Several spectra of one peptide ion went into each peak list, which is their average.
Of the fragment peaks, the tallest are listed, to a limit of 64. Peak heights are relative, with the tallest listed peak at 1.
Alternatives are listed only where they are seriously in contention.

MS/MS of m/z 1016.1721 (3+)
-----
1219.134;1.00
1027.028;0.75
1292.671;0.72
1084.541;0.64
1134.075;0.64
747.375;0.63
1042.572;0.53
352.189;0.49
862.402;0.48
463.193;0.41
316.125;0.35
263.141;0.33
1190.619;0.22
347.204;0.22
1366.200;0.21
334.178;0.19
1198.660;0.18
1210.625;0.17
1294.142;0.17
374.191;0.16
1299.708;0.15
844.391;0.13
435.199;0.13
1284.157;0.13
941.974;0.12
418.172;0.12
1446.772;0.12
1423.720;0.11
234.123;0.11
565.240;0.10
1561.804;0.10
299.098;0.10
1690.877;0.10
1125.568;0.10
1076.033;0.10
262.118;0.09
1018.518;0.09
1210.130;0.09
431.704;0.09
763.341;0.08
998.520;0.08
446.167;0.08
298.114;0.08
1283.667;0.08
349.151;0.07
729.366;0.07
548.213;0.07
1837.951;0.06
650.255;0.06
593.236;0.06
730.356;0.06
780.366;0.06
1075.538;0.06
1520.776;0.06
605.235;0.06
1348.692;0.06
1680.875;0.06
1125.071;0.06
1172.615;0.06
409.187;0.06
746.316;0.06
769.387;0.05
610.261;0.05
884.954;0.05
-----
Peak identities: {"y3 +TAR": 347.204, "y6 +ERD": 747.375, "y6(2+)": 374.191, "y7 +N(deam)": 862.402, "y7(2+)": 431.704, "y15(2+)": 884.954, "y16(2+) +N": 941.974, "y17(2+) +L": 998.520, "y18(2+) +G": 1027.028, "y19(2+) +D": 1084.541, "y20(2+) +V": 1134.075, "y21(2+) +L": 1190.619, "y22(2+) +G": 1219.134, "y23(2+) +F": 1292.671, "y24(2+) +F": 1366.200, "b3 +NSN": 316.125, "b4 +F": 463.193, "b5 +F": 610.261, "b7 +GL": 780.366, "y6-H2O": 729.366, "y7-H2O": 844.391, "y18-NH3(2+)": 1018.518, "y19-H2O(2+)": 1075.538, "y19-NH3(2+)": 1076.033, "y20-H2O(2+)": 1125.071, "y20-NH3(2+)": 1125.568, "y22-H2O(2+)": 1210.130, "y22-NH3(2+)": 1210.625, "y23-H2O(2+)": 1283.667, "b3-H2O": 298.114, "b3-NH3": 299.098, "b4-NH3": 446.167, "b5-NH3": 593.236, "b6-NH3": 650.255, "b7-NH3": 763.341, "a4": 435.199, "NF-CO internal": 234.123, "NF internal": 262.118, "YLG internal": 334.178, "SNF internal": 349.151, "NFF internal": 409.187, "y23-H2O(2+) M+1": 1284.157}
ID: NSNFFGLVDGLNFAVQYLGKN(deam)ERDTAR
Chance of being right: 0.99
PTMs: deamidation on N21 | Chemical formula: C135H204N38O43 | Theoretical neutral mass: 3045.4944 Da | Matched intensity: 75% | Bond coverage: 13 of 26 | From protein: Outer membrane porin F (ompF, P02931) | Protein's organism: Escherichia coli

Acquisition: The sample material stems from Escherichia coli. MS2 fragmentation method: HCD.